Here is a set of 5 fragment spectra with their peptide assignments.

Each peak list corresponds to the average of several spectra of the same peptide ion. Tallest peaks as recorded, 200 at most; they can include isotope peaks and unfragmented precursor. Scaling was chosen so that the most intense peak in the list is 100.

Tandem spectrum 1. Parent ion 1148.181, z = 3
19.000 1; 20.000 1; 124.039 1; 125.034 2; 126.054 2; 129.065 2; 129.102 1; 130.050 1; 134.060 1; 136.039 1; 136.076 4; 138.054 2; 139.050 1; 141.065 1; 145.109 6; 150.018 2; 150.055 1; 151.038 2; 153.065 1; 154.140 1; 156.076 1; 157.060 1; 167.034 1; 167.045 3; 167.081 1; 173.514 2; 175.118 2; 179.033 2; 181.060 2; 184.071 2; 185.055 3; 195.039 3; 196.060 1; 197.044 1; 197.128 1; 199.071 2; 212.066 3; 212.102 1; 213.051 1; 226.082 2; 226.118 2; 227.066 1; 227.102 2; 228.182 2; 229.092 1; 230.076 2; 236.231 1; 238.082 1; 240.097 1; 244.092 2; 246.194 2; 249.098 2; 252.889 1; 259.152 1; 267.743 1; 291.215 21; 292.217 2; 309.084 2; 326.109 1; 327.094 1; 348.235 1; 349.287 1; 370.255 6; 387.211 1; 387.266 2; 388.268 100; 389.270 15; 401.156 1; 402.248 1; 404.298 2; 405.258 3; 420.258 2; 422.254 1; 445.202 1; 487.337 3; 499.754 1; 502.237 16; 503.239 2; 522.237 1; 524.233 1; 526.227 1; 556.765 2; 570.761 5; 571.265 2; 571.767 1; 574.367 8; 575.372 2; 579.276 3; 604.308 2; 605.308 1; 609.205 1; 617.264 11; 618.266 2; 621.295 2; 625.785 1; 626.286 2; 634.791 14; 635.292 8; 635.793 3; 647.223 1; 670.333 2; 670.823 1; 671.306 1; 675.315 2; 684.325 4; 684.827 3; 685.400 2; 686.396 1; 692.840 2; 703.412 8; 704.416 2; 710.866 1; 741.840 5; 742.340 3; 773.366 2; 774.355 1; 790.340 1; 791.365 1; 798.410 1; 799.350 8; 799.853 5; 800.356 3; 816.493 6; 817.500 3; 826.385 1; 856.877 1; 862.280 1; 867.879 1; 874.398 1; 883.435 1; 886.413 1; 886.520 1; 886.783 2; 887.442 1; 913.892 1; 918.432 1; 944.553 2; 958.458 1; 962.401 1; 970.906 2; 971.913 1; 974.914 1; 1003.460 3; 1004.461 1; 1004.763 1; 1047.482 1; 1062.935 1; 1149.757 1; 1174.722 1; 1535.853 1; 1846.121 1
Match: [+144.1021]-NQDDRTEHQVDDNNDS[+79.9663]DYLQIESVPK[+144.1021], 0.95
Calculated mass: 3441.5202 Da
Peak annotations: {"291.215": "y_1", "388.268": "y_2", "487.337": "y_3", "574.367": "y_4", "703.412": "y_5", "816.493": "y_6", "944.553": "y_7", "259.152": "b_1", "387.211": "b_2", "502.237": "b_3", "617.264": "b_4", "773.366": "b_5", "1003.460": "b_7", "570.761": "b_8 2+", "634.791": "b_9 2+", "684.325": "b_10 2+", "741.840": "b_11 2+", "799.350": "b_12 2+", "970.906": "b_15 2+", "370.255": "y_2-H2O", "685.400": "y_5-H2O", "625.785": "b_9-H2O 2+", "675.315": "b_10-H2O 2+", "790.340": "b_12-H2O 2+", "962.401": "b_15-NH3 2+", "1062.935": "b_17-H3PO4 2+", "197.128": "internal VP", "229.092": "internal NN", "230.076": "internal DN", "244.092": "internal QD", "136.076": "Imm-Y", "145.109": "cleaved tag", "292.217": "y_1 iso1", "389.270": "y_2 iso1", "503.239": "b_3 iso1", "571.265": "b_8 2+ iso1", "571.767": "b_8 2+ iso2", "575.372": "y_4 iso1", "618.266": "b_4 iso1", "635.292": "b_9 2+ iso1", "635.793": "b_9 2+ iso2", "684.827": "b_10 2+ iso1", "686.396": "y_5-H2O iso1", "704.416": "y_5 iso1", "742.340": "b_11 2+ iso1", "799.853": "b_12 2+ iso1", "800.356": "b_12 2+ iso2", "817.500": "y_6 iso1", "1004.461": "b_7 iso1"}

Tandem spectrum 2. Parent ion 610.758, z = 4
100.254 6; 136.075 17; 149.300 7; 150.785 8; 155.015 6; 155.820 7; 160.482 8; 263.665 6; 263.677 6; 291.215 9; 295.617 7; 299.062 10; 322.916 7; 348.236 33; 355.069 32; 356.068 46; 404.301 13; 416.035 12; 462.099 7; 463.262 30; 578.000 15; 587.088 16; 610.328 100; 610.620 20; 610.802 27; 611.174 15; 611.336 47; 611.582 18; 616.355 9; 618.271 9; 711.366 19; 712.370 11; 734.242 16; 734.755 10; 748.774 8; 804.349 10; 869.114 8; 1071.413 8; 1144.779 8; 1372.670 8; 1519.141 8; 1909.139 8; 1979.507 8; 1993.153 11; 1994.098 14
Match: [+144.1021]-NNSNDDDDM[+15.9949]DNGYVTFDGK[+144.1021], 0.90
Calculated mass: 2439.0012 Da
Peak annotations: {"291.215": "y_1", "348.236": "y_2", "463.262": "y_3", "136.075": "Imm-Y"}

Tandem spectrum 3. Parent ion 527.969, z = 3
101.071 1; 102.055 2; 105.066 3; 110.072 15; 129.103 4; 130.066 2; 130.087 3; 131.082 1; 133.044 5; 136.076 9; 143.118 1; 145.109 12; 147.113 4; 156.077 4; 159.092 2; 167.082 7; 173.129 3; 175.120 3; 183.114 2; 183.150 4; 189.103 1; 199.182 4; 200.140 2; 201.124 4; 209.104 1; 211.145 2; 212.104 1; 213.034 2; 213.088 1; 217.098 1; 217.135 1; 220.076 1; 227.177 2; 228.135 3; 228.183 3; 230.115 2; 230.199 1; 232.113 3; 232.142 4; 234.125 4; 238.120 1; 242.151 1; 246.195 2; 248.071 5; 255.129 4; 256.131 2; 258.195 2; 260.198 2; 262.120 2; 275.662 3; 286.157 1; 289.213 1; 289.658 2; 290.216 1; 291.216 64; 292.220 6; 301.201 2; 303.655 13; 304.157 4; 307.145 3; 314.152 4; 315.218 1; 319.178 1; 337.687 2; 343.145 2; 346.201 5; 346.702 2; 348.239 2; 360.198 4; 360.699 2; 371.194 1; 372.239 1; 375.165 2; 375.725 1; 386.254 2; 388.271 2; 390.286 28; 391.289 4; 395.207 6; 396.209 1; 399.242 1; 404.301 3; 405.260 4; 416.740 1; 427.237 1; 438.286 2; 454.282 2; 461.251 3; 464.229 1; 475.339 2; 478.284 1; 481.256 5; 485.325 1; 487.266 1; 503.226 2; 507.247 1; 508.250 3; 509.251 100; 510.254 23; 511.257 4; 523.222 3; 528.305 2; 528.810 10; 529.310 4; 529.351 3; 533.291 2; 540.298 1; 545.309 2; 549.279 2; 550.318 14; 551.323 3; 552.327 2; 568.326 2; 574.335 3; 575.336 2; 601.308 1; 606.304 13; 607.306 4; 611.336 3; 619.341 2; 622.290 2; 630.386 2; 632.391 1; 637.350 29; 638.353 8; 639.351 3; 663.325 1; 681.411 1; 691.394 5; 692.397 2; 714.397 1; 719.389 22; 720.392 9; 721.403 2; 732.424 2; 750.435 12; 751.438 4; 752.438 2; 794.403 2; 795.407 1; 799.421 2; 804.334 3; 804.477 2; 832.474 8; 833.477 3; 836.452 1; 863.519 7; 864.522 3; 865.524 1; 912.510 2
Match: [+144.1021]-SYNPLLLSC[+57.0215]VK[+144.1021], 0.99
Calculated mass: 1580.8840 Da
Peak annotations: {"291.216": "y_1", "390.286": "y_2", "550.318": "y_3", "275.662": "y_3 2+", "637.350": "y_4", "319.178": "y_4 2+", "750.435": "y_5", "375.725": "y_5 2+", "863.519": "y_6", "232.142": "b_1", "395.207": "b_2", "509.251": "b_3", "606.304": "b_4", "719.389": "b_5", "832.474": "b_6", "533.291": "y_3-NH3", "619.341": "y_4-H2O", "732.424": "y_5-H2O", "481.256": "a_3", "691.394": "a_5", "804.477": "a_6", "173.129": "internal LS-CO", "183.114": "internal LS-H2O", "183.150": "internal PL-CO", "199.182": "internal LL-CO", "201.124": "internal LS", "211.145": "internal PL", "212.104": "internal NP", "220.076": "internal SC[+57.0215]-CO", "227.177": "internal LL", "248.071": "internal SC[+57.0215]", "375.165": "internal YNP", "133.044": "Imm-C(cam)", "136.076": "Imm-Y", "145.109": "cleaved tag", "292.220": "y_1 iso1", "391.289": "y_2 iso1", "396.209": "b_2 iso1", "510.254": "b_3 iso1", "511.257": "b_3 iso2", "551.323": "y_3 iso1", "552.327": "y_3 iso2", "607.306": "b_4 iso1", "638.353": "y_4 iso1", "639.351": "y_4 iso2", "692.397": "a_5 iso1", "720.392": "b_5 iso1", "721.403": "b_5 iso2", "751.438": "y_5 iso1", "752.438": "y_5 iso2", "833.477": "b_6 iso1", "864.522": "y_6 iso1", "865.524": "y_6 iso2"}

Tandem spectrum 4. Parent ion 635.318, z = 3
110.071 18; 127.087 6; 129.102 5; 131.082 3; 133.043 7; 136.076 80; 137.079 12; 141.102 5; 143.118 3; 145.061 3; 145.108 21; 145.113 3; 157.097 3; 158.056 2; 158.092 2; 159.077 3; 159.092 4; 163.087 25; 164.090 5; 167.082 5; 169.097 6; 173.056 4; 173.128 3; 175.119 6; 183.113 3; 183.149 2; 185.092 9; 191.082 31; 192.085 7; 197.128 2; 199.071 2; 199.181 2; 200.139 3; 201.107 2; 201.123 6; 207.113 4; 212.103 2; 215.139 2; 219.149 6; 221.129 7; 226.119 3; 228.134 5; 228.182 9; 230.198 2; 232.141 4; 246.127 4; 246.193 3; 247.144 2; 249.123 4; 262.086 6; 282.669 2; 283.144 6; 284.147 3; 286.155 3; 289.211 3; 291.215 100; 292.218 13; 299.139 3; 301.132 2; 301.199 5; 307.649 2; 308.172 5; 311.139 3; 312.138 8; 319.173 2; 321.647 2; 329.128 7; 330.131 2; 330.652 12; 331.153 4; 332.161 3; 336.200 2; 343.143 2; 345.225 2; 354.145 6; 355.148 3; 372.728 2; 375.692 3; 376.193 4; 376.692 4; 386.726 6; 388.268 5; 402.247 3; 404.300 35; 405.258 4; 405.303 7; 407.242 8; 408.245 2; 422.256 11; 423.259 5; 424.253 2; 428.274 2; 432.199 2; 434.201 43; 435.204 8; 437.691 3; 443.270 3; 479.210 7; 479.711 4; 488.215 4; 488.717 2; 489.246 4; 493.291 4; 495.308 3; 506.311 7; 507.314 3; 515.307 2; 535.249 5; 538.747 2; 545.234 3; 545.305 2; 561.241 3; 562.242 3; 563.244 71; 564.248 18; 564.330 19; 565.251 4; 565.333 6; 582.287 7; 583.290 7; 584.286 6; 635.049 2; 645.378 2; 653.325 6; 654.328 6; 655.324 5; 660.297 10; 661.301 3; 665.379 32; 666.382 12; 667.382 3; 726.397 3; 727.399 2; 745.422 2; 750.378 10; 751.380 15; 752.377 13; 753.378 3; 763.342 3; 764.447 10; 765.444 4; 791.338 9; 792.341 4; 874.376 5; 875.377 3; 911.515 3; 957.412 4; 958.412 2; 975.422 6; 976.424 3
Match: [+144.1021]-SSDEPMTTFVTC[+57.0215]LK[+144.1021], 0.99
Calculated mass: 1902.9311 Da
Peak annotations: {"291.215": "y_1", "404.300": "y_2", "564.330": "y_3", "282.669": "y_3 2+", "665.379": "y_4", "764.447": "y_5", "911.515": "y_6", "232.141": "b_1", "319.173": "b_2", "434.201": "b_3", "563.244": "b_4", "660.297": "b_5", "791.338": "b_6", "545.234": "b_4-H2O", "874.376": "b_7-H2O", "975.422": "b_8-H2O", "535.249": "a_4", "763.342": "a_6", "133.043": "Imm-C(cam)", "145.108": "cleaved tag", "292.218": "y_1 iso1", "405.303": "y_2 iso1", "435.204": "b_3 iso1", "564.248": "b_4 iso1", "565.251": "b_4 iso2", "565.333": "y_3 iso1", "661.301": "b_5 iso1", "666.382": "y_4 iso1", "667.382": "y_4 iso2", "765.444": "y_5 iso1", "792.341": "b_6 iso1", "875.377": "b_7-H2O iso1", "976.424": "b_8-H2O iso1"}

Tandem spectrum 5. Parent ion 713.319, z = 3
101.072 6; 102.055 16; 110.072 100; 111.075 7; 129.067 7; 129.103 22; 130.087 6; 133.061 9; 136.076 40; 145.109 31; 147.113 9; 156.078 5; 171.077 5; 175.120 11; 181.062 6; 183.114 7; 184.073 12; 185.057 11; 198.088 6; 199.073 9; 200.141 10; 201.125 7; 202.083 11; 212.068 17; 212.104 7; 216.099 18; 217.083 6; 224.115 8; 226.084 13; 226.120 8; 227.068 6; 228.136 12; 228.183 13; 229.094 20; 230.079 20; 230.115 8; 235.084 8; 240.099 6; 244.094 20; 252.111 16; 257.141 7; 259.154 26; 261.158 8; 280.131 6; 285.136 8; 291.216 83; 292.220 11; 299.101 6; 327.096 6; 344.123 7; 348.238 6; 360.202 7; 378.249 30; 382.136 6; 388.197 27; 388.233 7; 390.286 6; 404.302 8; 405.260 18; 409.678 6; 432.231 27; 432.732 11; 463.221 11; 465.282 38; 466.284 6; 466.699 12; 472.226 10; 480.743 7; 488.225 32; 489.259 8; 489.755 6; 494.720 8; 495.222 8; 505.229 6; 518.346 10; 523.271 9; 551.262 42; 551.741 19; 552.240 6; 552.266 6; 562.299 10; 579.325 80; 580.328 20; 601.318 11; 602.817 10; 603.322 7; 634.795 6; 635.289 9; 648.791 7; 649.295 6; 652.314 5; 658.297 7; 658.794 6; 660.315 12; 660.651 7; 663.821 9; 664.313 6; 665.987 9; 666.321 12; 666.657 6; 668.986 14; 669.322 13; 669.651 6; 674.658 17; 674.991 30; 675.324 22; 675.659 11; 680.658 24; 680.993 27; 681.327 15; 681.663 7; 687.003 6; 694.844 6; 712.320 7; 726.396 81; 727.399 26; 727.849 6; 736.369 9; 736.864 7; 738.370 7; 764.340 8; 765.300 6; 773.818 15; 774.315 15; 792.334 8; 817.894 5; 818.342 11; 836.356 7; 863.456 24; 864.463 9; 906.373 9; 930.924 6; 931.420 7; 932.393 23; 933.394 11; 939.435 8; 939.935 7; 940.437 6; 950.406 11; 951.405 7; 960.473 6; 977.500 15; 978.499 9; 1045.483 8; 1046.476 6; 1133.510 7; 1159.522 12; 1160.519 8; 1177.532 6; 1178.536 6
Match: [+144.1021]-NEYTS[+79.9663]DNINHFNSSK[+144.1021], 0.85; alternatively [+144.1021]-NEYT[+79.9663]SDNINHFNSSK[+144.1021], 0.10
Calculated mass: 2136.9357 Da
Peak annotations (best match): {"291.216": "y_1", "378.249": "y_2", "465.282": "y_3", "579.325": "y_4", "726.396": "y_5", "863.456": "y_6", "432.231": "y_6 2+", "977.500": "y_7", "602.817": "y_9 2+", "259.154": "b_1", "388.197": "b_2", "551.262": "b_3", "652.314": "b_4", "562.299": "y_4-NH3", "960.473": "y_7-NH3", "480.743": "y_7-NH3 2+", "694.844": "y_11-H3PO4 2+", "635.289": "b_4-NH3", "836.356": "b_6-H3PO4", "950.406": "b_7-H3PO4", "1177.532": "b_9-H3PO4", "360.202": "a_2", "523.271": "a_3", "680.658": "precursor-H3PO4 3+", "184.073": "internal NS-H2O", "200.141": "internal NI-CO", "202.083": "internal NS", "224.115": "internal NH-CO", "228.136": "internal NI", "230.079": "internal DN", "252.111": "internal NH", "257.141": "internal HF-CO", "285.136": "internal HF", "102.055": "Imm-E", "110.072": "Imm-H", "136.076": "Imm-Y", "145.109": "cleaved tag", "111.075": "Imm-H iso1", "292.220": "y_1 iso1", "432.732": "y_6 2+ iso1", "466.284": "y_3 iso1", "552.266": "b_3 iso1", "580.328": "y_4 iso1", "603.322": "y_9 2+ iso1", "680.993": "precursor-H3PO4 3+ iso1", "681.327": "precursor-H3PO4 3+ iso2", "681.663": "precursor-H3PO4 3+ iso3", "727.399": "y_5 iso1", "864.463": "y_6 iso1", "951.405": "b_7-H3PO4 iso1", "978.499": "y_7 iso1", "1178.536": "b_9-H3PO4 iso1"}

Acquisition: Sample: Plasmodium falciparum. Fragmentation = HCD.